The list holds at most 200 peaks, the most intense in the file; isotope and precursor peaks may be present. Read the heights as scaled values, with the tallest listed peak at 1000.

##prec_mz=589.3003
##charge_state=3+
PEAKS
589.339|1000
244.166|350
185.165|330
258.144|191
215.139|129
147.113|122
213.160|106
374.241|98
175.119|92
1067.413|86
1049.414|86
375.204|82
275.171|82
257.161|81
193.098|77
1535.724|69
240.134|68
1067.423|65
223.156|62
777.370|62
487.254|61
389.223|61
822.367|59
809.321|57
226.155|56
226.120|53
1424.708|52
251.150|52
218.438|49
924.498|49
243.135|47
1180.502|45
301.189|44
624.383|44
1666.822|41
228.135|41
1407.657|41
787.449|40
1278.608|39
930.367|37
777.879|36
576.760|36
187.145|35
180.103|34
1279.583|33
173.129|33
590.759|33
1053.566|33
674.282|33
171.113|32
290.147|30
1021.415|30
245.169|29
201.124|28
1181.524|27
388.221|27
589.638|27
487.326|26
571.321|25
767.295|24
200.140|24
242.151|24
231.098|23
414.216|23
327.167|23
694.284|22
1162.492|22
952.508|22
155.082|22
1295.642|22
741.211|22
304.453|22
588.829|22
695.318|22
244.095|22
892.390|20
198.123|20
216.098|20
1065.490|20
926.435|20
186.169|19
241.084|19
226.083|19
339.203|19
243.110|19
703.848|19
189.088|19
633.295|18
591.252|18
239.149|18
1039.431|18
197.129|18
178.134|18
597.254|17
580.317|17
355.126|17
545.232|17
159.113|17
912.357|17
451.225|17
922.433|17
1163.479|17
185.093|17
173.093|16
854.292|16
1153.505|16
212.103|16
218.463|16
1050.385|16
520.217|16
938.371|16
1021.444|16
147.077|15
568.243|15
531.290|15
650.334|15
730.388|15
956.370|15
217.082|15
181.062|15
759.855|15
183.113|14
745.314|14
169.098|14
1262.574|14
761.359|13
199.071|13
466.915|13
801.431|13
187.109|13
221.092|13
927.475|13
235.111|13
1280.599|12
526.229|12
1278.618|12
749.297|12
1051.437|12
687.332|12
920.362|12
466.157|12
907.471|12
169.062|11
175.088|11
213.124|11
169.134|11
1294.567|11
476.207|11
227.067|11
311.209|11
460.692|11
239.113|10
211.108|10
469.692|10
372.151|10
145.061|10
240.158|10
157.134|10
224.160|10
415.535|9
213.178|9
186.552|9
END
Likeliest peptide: VLEENQEHYHIVQK (confident, 99%)
PTMs: none
Elemental formula: C78H120N22O25
Bond coverage: 12 of 13
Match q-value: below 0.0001
Protein: Nuclear pore complex protein Nup107 (NUP107, P57740)
Residues: 504-517
Taxon: Homo sapiens
Stretches of unproven order: N5-Q6
Identified fragments: y1 at 147.113, y2 at 275.171, y3 at 374.241, y4 at 487.326, y4++ at 244.166, y5 at 624.383, y6 at 787.449, y7 at 924.498, y8 at 1053.566, y10 at 1295.642, y11 at 1424.708, y12++ at 777.370, y13 at 1666.822, b2 at 213.160, b10 at 1279.583, y2-H2O at 257.161, y2-NH3 at 258.144, y7-NH3 at 907.471, y10-NH3 at 1278.608, y11-NH3 at 1407.657, y11-H2O++ at 703.848, y12-H2O at 1535.724, a2 at 185.165, int. VQ-CO at 200.140, int. LE-CO at 215.139, int. EN-CO at 216.098, int. HI-CO at 223.156, int. EN-H2O at 226.083, int. VQ at 228.135, int. NQ at 243.110, int. LE at 243.135, int. EN at 244.095, int. HI at 251.150, int. ENQ at 372.151, int. YHI at 414.216, a2 M+1 at 186.169, int. HI-CO M+1 at 224.160

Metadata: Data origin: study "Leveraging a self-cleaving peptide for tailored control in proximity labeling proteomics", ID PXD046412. The specimen is from Homo sapiens. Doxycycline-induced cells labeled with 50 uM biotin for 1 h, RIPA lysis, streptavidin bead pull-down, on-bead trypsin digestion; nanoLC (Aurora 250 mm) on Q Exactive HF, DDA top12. The sample: material: cells; extract: streptavidin pull-down of biotinylated proteins. The digest was prepared with trypsin. Analysis was carried out on Q Exactive HF. The peak lists were processed by MaxQuant, which moves fragments of known charge to their 1+ m/z.